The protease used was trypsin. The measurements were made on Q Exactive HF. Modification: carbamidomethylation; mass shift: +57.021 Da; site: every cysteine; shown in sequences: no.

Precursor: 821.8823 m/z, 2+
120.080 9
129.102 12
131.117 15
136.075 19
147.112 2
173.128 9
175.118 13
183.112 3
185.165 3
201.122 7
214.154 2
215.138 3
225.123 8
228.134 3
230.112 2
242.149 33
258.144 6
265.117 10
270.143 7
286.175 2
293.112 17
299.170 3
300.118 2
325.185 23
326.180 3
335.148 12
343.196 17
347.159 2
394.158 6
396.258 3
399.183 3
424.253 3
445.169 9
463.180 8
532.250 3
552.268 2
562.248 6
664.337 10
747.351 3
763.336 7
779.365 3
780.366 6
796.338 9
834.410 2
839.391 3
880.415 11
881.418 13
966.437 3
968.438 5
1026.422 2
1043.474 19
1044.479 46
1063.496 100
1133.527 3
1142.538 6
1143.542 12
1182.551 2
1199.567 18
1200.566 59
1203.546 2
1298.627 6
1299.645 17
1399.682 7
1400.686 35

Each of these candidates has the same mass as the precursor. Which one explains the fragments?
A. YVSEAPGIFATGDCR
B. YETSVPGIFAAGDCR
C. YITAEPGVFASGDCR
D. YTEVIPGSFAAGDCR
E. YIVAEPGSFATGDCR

Option: B; peptide: YETSVPGIFAAGDCR. Per candidate, the matched b and y ions number 2 for A, 8 for B, 3 for C, 5 for D and 2 for E.

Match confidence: confident, 99%
Identified fragments:
120.080: immonium F
136.075: immonium Y
175.118: y1
265.117: a2
293.112: b2
335.148: y2
394.158: b3
463.180: b4-H2O
532.250: y10²⁺
562.248: b5-H2O
796.338: y7
966.437: y9
1063.496: y10
Likely also present: LQTVGVYTDEFNVR, 2+, precursor 820.92. Ions: b2 242.149, b3 343.196, y5 664.337, y6 779.365, y7 880.415, y8 1043.474, y9 1142.538, y10 1199.567, y11 1298.627, y12 1399.682